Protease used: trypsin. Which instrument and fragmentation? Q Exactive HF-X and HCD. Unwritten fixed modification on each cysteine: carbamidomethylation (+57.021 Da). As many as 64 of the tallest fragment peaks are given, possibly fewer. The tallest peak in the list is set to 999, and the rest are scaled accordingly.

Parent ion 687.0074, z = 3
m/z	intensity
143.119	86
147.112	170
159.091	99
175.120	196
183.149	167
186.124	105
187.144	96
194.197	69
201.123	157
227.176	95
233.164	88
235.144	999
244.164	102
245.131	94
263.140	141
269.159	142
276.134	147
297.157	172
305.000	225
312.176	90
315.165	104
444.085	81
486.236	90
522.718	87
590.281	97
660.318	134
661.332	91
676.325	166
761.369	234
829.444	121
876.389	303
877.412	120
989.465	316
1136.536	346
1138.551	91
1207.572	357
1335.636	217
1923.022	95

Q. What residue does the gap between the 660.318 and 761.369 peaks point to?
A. The interval measures 101.051 and matches threonine (T), residue mass 101.048.

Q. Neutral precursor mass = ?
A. 2058.000 Da, where the mass equals 3 times (m/z − 1.00728).

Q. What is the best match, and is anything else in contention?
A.
* YVGGTVFQAFLDTANYHR (confident)

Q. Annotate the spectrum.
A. 175.120 y1, 201.123 internal-TV, 235.144 a2, 245.131 b2-H2O, 263.140 b2, 276.134 internal-FQ, 312.176 y2, 315.165 internal-VGGT, 486.236 y8-H2O²⁺, 660.318 y5, 761.369 y6, 876.389 y7, 989.465 y8, 1136.536 y9, 1207.572 y10, 1335.636 y11

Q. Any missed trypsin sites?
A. Zero.

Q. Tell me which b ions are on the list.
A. b2.

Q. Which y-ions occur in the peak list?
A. y1, y2, y5, y6, y7, y8, y9, y10 and y11.